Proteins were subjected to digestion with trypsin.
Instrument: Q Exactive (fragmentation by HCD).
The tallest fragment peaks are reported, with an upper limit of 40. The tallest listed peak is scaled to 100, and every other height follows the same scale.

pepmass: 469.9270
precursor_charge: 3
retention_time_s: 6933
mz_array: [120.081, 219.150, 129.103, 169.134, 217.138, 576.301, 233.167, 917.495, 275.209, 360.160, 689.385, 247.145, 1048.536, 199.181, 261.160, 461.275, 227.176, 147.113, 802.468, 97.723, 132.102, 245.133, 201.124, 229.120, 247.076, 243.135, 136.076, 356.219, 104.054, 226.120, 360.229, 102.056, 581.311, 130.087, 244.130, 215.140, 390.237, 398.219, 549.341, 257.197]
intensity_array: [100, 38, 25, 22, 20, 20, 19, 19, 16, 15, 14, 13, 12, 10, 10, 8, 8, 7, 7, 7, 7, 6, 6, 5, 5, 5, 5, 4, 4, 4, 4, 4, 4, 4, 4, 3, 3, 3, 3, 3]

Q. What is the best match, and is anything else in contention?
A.
- VFLMDLLDADKK | near certain

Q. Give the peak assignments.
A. {"immonium F": 120.081, "a2": 219.150, "y1-H2O": 129.103, "internal LM-CO": 217.138, "y5": 576.301, "internal FL-CO": 233.167, "y8": 917.495, "y2": 275.209, "internal LMD": 360.160, "y6": 689.385, "b2": 247.145, "y9": 1048.536, "internal LL-CO": 199.181, "internal FL": 261.160, "y4": 461.275, "internal LL": 227.176, "y1": 147.113, "y7": 802.468, "internal LM": 245.133, "internal DL-CO": 201.124, "internal DL": 229.120, "internal MD": 247.076, "immonium M": 104.054, "b3": 360.229, "y10 2+": 581.311, "y1-NH3": 130.087, "internal DK": 244.130, "y3": 390.237, "y2-H2O": 257.197}

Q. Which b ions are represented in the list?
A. b2 and b3.

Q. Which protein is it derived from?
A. EF-hand domain-containing protein (NEMVEDRAFT_v1g236565, A7RRJ5), residues 135 to 146.

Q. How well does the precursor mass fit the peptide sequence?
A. Referenced to the computed m/z of 469.9233, the error is +8.0 ppm.